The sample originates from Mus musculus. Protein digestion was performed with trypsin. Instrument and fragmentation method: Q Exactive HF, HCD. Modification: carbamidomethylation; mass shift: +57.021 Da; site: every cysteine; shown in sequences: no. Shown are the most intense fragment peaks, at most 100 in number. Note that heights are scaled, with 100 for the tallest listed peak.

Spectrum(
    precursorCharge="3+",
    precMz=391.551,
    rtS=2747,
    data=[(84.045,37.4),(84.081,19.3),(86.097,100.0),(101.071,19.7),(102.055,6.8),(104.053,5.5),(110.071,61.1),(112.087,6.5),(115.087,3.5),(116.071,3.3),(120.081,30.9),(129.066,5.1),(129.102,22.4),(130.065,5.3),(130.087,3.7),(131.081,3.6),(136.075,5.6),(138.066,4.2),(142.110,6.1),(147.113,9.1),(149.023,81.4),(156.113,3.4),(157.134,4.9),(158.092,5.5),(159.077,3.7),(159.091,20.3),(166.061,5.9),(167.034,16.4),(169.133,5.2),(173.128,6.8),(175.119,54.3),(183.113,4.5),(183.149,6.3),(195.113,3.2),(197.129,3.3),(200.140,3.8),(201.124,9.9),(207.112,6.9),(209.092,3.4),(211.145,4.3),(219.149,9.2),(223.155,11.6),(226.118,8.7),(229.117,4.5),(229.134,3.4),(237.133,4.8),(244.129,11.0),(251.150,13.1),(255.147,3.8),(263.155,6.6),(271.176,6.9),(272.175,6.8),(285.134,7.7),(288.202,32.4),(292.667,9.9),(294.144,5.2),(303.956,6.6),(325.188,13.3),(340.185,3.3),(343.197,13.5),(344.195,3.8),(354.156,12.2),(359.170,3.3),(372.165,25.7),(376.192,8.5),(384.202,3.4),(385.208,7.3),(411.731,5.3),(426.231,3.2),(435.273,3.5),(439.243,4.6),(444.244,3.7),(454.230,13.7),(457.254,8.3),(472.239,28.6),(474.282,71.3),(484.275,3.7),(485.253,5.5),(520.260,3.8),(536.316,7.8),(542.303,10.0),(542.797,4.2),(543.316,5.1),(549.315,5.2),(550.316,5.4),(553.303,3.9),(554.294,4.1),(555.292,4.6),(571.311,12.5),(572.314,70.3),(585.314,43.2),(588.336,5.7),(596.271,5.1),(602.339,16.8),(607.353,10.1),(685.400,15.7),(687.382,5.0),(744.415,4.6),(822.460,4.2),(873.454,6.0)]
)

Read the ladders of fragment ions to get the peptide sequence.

Precursor record: m/z 391.551 | charge 3+ | neutral mass 1171.631 Da.

Beginning at water plus a proton (19.018), read the y ions from the C-terminus:
y1 175.119: +156.101 = R
y2 288.202: +113.083 = L/I
y3 474.282: +186.080 = W
y4 602.339: +128.057 = Q
End of the y ladder to MH+: 570.30 = an open gap

Here is the b series, read from the N-terminus and starting from a proton (1.007):
b2 244.129: +243.122 = a gap, perhaps D + K, or R + S
b3 343.197: +99.068 = V
b4 472.239: +129.042 = E
b5 571.311: +99.072 = V

Combined: {243.122}VEVQWLR. These steps give only the mass of each gap. L = Leu or Ile.

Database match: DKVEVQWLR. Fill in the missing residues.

DK accounts for the 243.122 gap (calc. 243.122).
Peptide mass: 1171.635 Da (calculated).

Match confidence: firm
Ions assigned:
- 84.045: imm E-H2O
- 84.081: imm K-NH3
- 86.097: imm L/I
- 101.071: imm Q
- 102.055: imm E
- 112.087: imm R-NH3
- 158.092: y1-NH3
- 159.091: imm W
- 175.119: y1
- 226.118: b2-H2O
- 229.134: y3-NH3++
- 244.129: b2
- 271.176: y2-NH3
- 288.202: y2
- 325.188: b3-H2O
- 343.197: b3
- 444.244: a4
- 454.230: b4-H2O
- 457.254: y3-NH3
- 472.239: b4
- 474.282: y3
- 543.316: a5
- 571.311: b5
- 585.314: y4-NH3
- 602.339: y4